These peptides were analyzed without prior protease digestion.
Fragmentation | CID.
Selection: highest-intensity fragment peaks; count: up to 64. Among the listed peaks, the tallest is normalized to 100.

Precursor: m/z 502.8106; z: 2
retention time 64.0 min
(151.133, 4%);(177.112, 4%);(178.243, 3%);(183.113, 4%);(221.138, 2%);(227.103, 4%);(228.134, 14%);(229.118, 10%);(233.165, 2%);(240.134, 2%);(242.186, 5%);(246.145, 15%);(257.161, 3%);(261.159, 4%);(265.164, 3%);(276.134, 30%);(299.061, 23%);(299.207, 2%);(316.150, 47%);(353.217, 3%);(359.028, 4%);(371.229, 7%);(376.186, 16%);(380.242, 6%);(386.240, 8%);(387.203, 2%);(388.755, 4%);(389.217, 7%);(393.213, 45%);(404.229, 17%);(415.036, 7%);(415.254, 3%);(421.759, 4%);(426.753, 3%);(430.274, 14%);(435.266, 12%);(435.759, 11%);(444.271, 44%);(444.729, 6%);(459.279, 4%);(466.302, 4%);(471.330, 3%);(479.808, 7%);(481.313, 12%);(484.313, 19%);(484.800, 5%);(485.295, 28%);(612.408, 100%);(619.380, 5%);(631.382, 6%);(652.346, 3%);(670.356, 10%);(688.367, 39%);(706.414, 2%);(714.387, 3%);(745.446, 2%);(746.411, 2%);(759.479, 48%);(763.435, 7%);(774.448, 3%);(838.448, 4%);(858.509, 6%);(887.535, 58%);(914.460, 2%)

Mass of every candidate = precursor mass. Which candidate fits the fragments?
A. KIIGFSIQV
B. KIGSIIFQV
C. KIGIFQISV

(B)
The counts of b and y ions that match are 7 for A, 13 for B and 6 for C.

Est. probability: 99%
Identified fragments: {"246.15": "y2 +QV", "393.21": "y3 +F", "619.38": "y5 +II", "706.41": "y6 +S", "763.44": "y7 +G", "242.19": "b2 +KI", "299.21": "b3 +G", "386.24": "b4 +S", "612.41": "b6 +II", "759.48": "b7 +F", "380.24": "b7(2+)", "887.54": "b8 +Q", "444.27": "b8(2+)", "228.13": "y2-18", "229.12": "y2-17", "376.19": "y3-17", "746.41": "y7-17", "858.51": "y8-18", "481.31": "b5-18", "435.27": "b8-18(2+)", "435.76": "b8-17(2+)", "233.17": "internal-IF-28", "261.16": "internal-IF", "276.13": "internal-FQ", "371.23": "internal-IGSI", "389.22": "internal-IFQ"}